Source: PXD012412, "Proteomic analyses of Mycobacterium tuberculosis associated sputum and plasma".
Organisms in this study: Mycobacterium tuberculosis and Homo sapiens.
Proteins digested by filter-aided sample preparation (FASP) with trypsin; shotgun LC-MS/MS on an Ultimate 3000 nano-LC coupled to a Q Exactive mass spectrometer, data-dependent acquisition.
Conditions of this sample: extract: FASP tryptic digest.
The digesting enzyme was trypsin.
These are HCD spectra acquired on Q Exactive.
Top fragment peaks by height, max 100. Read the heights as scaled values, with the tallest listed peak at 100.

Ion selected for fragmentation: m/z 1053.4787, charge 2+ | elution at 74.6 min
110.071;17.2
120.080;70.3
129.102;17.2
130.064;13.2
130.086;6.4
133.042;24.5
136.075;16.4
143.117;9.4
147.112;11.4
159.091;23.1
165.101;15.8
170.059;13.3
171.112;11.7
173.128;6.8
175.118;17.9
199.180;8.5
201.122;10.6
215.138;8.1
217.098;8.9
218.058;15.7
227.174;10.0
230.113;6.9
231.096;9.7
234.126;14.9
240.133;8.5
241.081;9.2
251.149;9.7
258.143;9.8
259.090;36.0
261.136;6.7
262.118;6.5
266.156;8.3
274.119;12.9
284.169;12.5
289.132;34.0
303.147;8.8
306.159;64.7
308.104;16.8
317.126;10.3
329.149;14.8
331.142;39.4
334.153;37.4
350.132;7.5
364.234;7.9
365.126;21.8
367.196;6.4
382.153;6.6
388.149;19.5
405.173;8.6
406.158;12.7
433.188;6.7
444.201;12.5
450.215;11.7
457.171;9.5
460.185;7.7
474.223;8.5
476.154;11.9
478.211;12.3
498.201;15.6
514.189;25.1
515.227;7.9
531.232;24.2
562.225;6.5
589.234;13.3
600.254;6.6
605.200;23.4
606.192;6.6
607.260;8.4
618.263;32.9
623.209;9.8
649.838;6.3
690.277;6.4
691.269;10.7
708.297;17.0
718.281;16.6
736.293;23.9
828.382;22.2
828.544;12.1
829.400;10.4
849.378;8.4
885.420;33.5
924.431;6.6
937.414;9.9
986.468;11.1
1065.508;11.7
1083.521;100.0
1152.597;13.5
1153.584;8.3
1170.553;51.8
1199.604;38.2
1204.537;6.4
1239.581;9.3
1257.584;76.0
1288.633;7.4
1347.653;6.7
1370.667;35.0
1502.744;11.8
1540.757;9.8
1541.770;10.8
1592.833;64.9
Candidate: EEFC[Carbamidomethyl]GLLSSPTGPLSSC[Carbamidomethyl]HK [near certain]
PTMs: carbamidomethylation on C4 and carbamidomethylation on C17 | Chemical formula: C89H140N24O31S2 | Cleavages seen: 14 of 18 | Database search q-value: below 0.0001 | Neutral mass: 2104.943 Da
Annotated peaks:
- 147.112: y1
- 284.169: y2
- 444.201: y3
- 531.232: y4
- 618.263: y5
- 885.420: y8
- 986.468: y9
- 1083.521: y10
- 1170.553: y11
- 1257.584: y12
- 1370.667: y13
- 924.431: y17²⁺
- 259.090: b2
- 406.158: b3
- 623.209: b5
- 736.293: b6
- 849.378: b7
- 129.102: y1-H2O
- 130.086: y1-NH3
- 600.254: y5-H2O
- 1065.508: y10-H2O
- 1239.581: y12-H2O
- 241.081: b2-H2O
- 388.149: b3-H2O
- 605.200: b5-H2O
- 718.281: b6-H2O
- 231.096: a2
- 708.297: a6
- 143.117: int(GL-CO)
- 171.112: int(GL)
- 173.128: int(LS-CO)
- 199.180: int(LL-CO)
- 201.122: int(LS)
- 218.058: int(C[Carbamidomethyl]G)
- 227.174: int(LL)
- 308.104: int(FC[Carbamidomethyl])
- 331.142: int(C[Carbamidomethyl]GL)
- 365.126: int(FC[Carbamidomethyl]G)
- 478.211: int(FC[Carbamidomethyl]GL)
- 110.071: imm H
- 120.080: imm F
- 133.042: imm C(cam)